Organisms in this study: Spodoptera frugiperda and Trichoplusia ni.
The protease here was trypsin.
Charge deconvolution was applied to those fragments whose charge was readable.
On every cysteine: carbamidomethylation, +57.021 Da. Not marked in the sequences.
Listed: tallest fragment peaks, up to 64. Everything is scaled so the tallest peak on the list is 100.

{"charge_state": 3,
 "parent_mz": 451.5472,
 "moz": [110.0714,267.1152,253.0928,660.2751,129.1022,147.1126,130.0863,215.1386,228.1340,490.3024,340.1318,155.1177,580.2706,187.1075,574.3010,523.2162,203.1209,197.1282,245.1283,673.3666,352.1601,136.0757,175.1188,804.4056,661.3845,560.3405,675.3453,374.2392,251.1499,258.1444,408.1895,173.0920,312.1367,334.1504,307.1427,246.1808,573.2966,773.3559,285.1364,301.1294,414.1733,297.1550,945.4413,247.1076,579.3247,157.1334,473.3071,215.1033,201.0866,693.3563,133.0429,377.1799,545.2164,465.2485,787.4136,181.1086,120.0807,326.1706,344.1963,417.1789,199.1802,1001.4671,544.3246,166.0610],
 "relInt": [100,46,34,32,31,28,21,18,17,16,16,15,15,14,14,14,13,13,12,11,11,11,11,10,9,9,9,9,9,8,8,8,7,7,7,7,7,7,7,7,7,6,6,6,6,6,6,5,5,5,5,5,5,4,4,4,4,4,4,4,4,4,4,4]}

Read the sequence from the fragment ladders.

A neutral mass of 1351.620 Da follows from the precursor at m/z 451.5472 with charge 3+.

Reading from the C-terminal end, the y series starts at water plus a proton (19.018):
y1 147.1126: +128.0948 = K
y2 307.1427: +160.0301 = C(+57.02)
y3 408.1895: +101.0468 = T
y4 523.2162: +115.0267 = D
y5 660.2751: +137.0589 = H
y6 773.3559: +113.0808 = L/I
y8 1001.4671: +228.1112 = a gap (could be D + L/I, or E + V, or M + P, in either order)
Subtract the last y ion from the whole peptide (MH+): 351.16 = an open gap

b ladder from the N-terminus, baseline proton = 1.007:
b2 253.0928: +252.0855 = a gap (could be D + H, in either order)
b3 352.1601: +99.0673 = V
b4 465.2485: +113.0884 = L/I
b5 580.2706: +115.0221 = D
b6 693.3563: +113.0857 = L/I
b8 945.4413: +252.0850 = a gap (could be D + H, in either order)
What remains between the final b ion and the whole peptide (MH+, less water)? 389.18 = an open gap

These steps get as far as (252.0855 Da)VLDLHDTCK, leaving the gaps open. Each L may be isoleucine.

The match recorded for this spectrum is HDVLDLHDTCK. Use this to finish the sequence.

252.0855 = HD (calculated 252.086)
The whole peptide comes to 1351.619 Da, against 1351.620 measured.

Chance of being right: 99%
Peak annotations:
110.07  H immonium
129.10  y1-H2O
130.09  y1-NH3
133.04  C(cam) immonium
147.11  y1
187.11  internal-DV-CO
215.10  internal-DV
251.15  internal-LH
253.09  b2
307.14  y2
334.15  b3-H2O
352.16  b3
408.19  y3
465.25  b4
523.22  y4
580.27  b5
660.28  y5
675.35  b6-H2O
693.36  b6
773.36  y6
945.44  b8
1001.47  y8